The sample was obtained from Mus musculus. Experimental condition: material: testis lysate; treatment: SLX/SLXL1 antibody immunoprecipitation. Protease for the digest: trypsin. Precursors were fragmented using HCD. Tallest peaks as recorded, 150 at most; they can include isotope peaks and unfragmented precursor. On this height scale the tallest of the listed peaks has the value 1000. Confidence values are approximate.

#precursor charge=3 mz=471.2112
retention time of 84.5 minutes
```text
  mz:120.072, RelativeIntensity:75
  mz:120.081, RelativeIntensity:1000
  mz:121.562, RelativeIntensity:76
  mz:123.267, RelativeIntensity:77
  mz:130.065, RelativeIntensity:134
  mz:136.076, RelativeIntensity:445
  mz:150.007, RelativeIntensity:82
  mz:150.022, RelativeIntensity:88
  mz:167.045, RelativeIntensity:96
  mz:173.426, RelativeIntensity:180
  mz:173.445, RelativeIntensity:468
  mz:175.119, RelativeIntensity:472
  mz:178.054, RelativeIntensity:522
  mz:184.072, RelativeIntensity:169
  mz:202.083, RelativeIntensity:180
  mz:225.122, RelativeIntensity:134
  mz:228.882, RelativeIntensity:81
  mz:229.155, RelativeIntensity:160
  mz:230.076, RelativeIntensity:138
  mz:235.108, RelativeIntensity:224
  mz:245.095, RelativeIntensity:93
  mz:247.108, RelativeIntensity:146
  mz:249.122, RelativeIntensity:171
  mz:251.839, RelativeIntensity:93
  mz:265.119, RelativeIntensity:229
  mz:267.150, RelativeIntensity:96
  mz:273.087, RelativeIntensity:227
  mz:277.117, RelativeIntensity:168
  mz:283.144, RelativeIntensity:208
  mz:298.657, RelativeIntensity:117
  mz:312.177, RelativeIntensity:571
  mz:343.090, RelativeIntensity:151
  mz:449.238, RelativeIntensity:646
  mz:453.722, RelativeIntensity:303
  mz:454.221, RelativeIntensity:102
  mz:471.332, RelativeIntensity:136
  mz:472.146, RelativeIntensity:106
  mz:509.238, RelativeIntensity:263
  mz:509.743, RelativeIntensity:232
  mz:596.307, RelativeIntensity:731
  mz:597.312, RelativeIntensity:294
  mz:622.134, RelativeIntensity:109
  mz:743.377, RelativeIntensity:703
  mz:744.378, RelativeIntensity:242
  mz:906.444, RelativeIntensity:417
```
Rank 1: NDFEYFFHHR (0.99)
Theoretical neutral mass: 1410.6105 Da | Error: +0.9 ppm | Share of listed intensity explained: 65% | Bond coverage: 7 of 9 | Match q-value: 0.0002 | Protein match: TBC1 domain family member 31 (Tbc1d31, Q6NXY1) | Organism: Mus musculus | Observed mass: 1410.612 Da | Residues the ladder does not order: N1-D2, F3-E4
Peak labels: 175.119 [y1] | 312.177 [y2] | 449.238 [y3] | 225.122 [y3++] | 596.307 [y4] | 298.657 [y4++] | 743.377 [y5] | 906.444 [y6] | 453.722 [y6++] | 230.076 [b2] | 509.238 [y7-H2O++] | 202.083 [a2] | 249.122 [internal FE-CO] | 277.117 [internal FE] | 120.081 [immonium F] | 136.076 [immonium Y] | 454.221 [y6++ 13C] | 509.743 [y7-H2O++ 13C] | 597.312 [y4 13C] | 744.378 [y5 13C]